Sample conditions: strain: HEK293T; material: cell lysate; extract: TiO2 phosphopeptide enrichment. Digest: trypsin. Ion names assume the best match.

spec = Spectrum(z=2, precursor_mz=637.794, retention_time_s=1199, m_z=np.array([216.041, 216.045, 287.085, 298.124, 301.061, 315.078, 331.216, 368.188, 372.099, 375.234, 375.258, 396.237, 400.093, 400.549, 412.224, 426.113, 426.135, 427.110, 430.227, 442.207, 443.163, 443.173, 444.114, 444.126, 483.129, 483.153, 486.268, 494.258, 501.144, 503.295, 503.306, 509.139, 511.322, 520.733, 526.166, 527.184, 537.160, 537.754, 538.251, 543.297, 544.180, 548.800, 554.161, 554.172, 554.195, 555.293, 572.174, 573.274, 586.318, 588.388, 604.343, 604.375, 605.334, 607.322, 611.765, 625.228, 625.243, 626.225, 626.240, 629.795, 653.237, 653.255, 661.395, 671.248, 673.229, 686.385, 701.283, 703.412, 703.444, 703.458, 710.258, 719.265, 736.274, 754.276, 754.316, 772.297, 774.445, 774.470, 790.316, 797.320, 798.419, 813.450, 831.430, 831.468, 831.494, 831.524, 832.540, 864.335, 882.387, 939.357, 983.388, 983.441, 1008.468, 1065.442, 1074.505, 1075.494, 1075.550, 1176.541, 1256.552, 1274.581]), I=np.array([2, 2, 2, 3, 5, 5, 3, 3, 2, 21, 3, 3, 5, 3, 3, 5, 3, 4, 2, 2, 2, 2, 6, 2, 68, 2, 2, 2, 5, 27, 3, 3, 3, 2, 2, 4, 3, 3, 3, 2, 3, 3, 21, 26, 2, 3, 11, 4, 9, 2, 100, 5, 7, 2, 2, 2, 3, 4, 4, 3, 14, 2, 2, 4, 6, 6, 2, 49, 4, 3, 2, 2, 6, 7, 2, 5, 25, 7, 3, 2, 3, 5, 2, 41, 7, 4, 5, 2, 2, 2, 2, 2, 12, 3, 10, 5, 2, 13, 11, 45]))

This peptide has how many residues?
The peptide is 11 residues long.

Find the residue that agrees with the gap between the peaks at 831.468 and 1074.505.
It works out to 243.037, which fits tyrosine (Y) with phosphorylation (residue mass 243.030).

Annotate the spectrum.
immonium Y(ph) = 216.04, internal Y(ph)G = 301.06, internal AY(ph) = 315.08, internal AY(ph)G = 372.10, y3 = 375.23, b3-H2O = 426.11, b3 = 444.11, b4-H2O = 483.13, y4-NH3 = 486.27, b4 = 501.14, y4 = 503.30, y9^2+ = 537.75, y9^2+ M+1 = 538.25, a5 = 544.18, b5-H2O = 554.16, b5 = 572.17, y10^2+ = 573.27, y5 = 604.34, b6-H2O = 653.24, b6 = 671.25, y6-NH3 = 686.39, y6 = 703.41, b7-H2O = 754.28, b7 = 772.30, y7 = 774.45, y8-H2O = 813.45, y8 = 831.47, b9-H2O = 983.39, y9 = 1074.51, precursor = 1274.58

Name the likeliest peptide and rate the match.
1. EAY(ph)GAVTQTVR [0.99]

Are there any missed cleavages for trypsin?
No missed sites.

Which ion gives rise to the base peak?
The peak at m/z 604.343 is assigned to y5, which represents the last 5 residues (TQTVR), charge 1+.

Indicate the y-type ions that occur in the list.
y3, y4, y5, y6, y7, y8, y9 and y10.

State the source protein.
Phosphomevalonate kinase (PMVK, Q15126), residues 120 to 130.